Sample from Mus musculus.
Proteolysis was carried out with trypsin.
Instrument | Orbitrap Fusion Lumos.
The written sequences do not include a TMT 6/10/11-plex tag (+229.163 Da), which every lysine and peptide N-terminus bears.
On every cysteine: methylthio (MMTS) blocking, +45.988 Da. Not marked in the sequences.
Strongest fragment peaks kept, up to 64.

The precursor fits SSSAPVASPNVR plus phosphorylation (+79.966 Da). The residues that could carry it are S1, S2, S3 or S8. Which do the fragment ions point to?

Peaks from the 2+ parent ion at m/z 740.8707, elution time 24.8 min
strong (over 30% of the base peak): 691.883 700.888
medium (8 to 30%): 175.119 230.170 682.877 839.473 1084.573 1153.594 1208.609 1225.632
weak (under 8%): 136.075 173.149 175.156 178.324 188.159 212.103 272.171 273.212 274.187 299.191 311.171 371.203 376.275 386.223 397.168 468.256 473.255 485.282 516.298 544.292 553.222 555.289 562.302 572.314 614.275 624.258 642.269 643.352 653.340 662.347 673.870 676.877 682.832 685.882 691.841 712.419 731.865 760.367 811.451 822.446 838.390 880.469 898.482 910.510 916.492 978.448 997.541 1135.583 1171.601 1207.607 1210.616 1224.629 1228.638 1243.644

The modification must be on S1, not on S2, to fit b1 at 397.168 and y11 at 1084.573. b1 at 397.168, y10 at 997.541 and y11 at 1084.573 will fit S1 but will not fit S3. For y8 at 839.473, y9 at 910.510 and y11 at 1084.573, S1 gives a match and placement on S8 gives none. The site turns out to be S1: S(+79.97)SSAPVASPNVR.

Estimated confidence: firm
What each peak is: y1 at 175.12, int PN at 212.10, whole tag at 230.17, y2 at 274.19, int PNV at 311.17, y3-NH3 at 371.20, b2-H3PO4 at 386.22, b1 at 397.17, y4-NH3 at 468.26, b3-H3PO4 at 473.26, y4 at 485.28, b4-H3PO4 at 544.29, b3-H2O at 553.22, y5-NH3 at 555.29, y5 at 572.31, a4 at 614.28, b4-H2O at 624.26, b4 at 642.27, y6 at 643.35, p-H3PO4²⁺ at 691.88, p-H2O²⁺ at 731.87, b7-H3PO4 at 811.45, y8-NH3 at 822.45, b6 at 838.39, y8 at 839.47, b8-H3PO4 at 898.48, y9 at 910.51, b8-H2O at 978.45, y10 at 997.54, y11 at 1084.57